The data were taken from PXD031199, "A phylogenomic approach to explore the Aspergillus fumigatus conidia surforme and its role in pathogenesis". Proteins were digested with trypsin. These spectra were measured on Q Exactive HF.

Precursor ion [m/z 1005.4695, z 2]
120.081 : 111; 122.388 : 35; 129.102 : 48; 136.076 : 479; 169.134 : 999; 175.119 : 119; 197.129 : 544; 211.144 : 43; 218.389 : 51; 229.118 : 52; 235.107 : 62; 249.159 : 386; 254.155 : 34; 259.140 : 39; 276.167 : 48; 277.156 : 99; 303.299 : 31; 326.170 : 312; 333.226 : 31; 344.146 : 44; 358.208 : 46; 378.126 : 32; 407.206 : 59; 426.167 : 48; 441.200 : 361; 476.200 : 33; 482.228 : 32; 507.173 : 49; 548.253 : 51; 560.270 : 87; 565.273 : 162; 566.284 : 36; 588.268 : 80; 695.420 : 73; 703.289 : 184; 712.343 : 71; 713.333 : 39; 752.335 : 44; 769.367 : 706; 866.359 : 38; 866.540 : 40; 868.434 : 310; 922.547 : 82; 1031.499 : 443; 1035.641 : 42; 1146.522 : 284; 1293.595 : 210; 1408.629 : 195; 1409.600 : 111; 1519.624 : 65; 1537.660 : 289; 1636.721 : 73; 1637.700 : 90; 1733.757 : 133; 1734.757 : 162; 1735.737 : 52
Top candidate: YIPVEDFDYVGFGTMTR (0.99)
Calculated mass: 2008.9241 Da; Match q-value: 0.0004; Neutral mass: 2008.924 Da
Fragment matches:
ion	m/z
internal PV-CO	169.134
y7	769.367
internal PV	197.129
immonium Y	136.076
y9	1031.499
a2	249.159
internal PVED	441.200
internal PVE	326.170
y8	868.434
y13	1537.660
y10	1146.522
y11	1293.595
y12	1408.629
internal PVEDFD	703.289
y5	565.273
b15	1734.757
y15	1733.757
y1	175.119
immonium F	120.081
b2	277.156
internal PVEDF	588.268
y14	1636.721
y6	712.343
y13-H2O	1519.624
y3	407.206
internal VE	229.118
y5-NH3	548.253
internal EDFD	507.173
internal FDY	426.167
y2	276.167
y7-NH3	752.335
internal VED	344.146
internal IP	211.144
b2-H2O	259.140
internal DFD	378.126